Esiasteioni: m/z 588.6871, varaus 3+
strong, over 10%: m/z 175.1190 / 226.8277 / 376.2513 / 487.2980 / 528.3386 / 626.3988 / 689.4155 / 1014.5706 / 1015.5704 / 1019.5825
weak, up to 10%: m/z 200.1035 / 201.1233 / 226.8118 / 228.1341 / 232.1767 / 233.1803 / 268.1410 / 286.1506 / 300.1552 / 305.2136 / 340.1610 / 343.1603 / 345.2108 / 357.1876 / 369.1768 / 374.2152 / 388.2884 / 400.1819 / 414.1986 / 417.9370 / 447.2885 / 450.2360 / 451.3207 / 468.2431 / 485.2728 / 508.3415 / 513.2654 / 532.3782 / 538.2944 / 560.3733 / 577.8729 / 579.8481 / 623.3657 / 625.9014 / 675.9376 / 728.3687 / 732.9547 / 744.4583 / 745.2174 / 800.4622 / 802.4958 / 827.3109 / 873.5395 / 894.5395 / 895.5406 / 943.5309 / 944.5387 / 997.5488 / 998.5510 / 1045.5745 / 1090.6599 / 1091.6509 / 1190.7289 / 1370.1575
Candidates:
- ADLNVPVK(tmtpro)DGK(tmtpro) [99%]
Modified residues: a TMTpro tag on K8 and a TMTpro tag on K11
Formula: C66[13C]14H136N16[15N]4O23
Calculated monoisotopic mass: 1763.0438 Da
Backbone bonds with an ion: 8 of 10
Measured neutral mass: 1763.039 Da
Residues whose order the peaks leave open: A1-L3
Annotation: 626.3988 (y(6)(2+)), 528.3386 (y(4)(2+)), 508.3415 (y(2)), 414.1986 (b(4)), 577.8729 (y(5)(2+)), 744.4583 (internal PVK(tmtpro)D), 513.2654 (b(5)), 623.3657 (y(3)), 300.1552 (b(3)), 451.3207 (y(1)), 305.2136 (whole tag), 732.9547 (y(8)(2+)), 343.1603 (internal DLN), 675.9376 (y(7)(2+)), 485.2728 (a(5))

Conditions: The peptides result from digestion with trypsin. Which instrument? Orbitrap Fusion Lumos.